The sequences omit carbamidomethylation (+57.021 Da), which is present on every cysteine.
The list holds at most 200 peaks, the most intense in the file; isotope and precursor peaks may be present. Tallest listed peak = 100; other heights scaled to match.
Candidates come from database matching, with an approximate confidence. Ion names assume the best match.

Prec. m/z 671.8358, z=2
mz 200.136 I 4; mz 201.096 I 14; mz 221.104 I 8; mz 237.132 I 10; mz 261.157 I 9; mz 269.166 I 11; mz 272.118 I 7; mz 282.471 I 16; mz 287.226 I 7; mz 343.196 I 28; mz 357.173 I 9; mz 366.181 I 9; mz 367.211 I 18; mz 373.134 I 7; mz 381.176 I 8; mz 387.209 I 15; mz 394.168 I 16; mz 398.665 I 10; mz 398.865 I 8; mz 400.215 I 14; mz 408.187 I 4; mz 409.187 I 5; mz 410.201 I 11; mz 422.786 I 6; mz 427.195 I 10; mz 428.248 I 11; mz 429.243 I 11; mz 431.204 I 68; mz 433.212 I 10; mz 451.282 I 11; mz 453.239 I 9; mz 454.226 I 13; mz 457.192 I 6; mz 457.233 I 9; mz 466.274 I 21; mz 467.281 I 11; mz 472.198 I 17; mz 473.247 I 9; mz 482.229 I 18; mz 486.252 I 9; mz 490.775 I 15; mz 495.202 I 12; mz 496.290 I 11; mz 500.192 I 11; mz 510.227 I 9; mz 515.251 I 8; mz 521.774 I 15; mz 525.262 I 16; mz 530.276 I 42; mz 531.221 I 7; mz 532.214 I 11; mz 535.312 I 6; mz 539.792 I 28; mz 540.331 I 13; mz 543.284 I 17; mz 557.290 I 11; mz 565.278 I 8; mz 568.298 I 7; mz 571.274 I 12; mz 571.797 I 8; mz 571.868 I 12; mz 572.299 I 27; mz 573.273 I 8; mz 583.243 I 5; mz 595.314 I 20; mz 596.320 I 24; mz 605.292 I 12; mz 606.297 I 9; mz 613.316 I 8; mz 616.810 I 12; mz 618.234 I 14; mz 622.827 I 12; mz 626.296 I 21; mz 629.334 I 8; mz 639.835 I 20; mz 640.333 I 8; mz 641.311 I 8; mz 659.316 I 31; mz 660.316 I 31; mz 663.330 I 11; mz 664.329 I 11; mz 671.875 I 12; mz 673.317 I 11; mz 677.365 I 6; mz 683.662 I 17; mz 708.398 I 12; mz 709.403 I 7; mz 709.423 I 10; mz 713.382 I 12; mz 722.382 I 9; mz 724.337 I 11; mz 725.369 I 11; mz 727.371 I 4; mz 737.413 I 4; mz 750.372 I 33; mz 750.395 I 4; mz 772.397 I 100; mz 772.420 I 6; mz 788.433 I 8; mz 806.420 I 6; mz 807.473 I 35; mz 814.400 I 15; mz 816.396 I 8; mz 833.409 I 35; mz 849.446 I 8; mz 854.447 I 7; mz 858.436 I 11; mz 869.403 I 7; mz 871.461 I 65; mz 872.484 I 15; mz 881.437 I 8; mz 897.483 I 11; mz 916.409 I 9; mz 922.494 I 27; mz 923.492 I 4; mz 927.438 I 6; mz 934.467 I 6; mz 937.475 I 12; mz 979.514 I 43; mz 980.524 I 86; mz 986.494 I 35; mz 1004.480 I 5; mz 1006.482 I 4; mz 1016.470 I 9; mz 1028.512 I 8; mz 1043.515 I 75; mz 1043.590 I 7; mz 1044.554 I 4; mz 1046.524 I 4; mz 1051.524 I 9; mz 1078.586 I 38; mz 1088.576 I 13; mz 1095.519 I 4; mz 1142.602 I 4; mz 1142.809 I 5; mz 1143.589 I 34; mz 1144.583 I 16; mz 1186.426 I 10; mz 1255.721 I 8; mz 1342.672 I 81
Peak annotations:
  431.204 y3 +HM[Oxidation]K
  530.276 y4 +V
  659.316 y5 +E
  772.397 y6 +I
  871.461 y7 +V
  986.494 y8 +D
  1043.515 y9 +G
  1142.602 y10 +V
  571.797 y10++
  357.173 b4
  472.198 b5 +D
  571.274 b6 +V
  525.262 b10++
  466.274 y4-CH4SO
  595.314 y5-CH4SO
  641.311 y5-H2O
  708.398 y6-CH4SO
  807.473 y7-CH4SO
  854.447 y7-NH3
  922.494 y8-CH4SO
  979.514 y9-CH4SO
  1078.586 y10-CH4SO
  539.792 y10-CH4SO++
  639.835 prec-CH4SO++
  663.330 prec-NH3++
  467.281 y4-CH4SO isotope
  640.333 prec-CH4SO++ isotope
  709.403 y6-CH4SO isotope
  923.492 y8-CH4SO isotope
Call: AEVGDVIEVHM[Oxidation]K
P(correct): 99%
Mods: oxidation on M11
Calculated mass: 1341.6599 Da
Precursor mass error: -2.1 ppm
Intensity explained: 36%
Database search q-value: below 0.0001
Observed mass: 1341.657 Da
Residues whose order the peaks leave open: A1-E2, M11-K12

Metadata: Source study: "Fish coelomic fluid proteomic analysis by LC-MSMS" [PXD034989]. Protein digestion was performed with trypsin. Instrument: timsTOF Pro.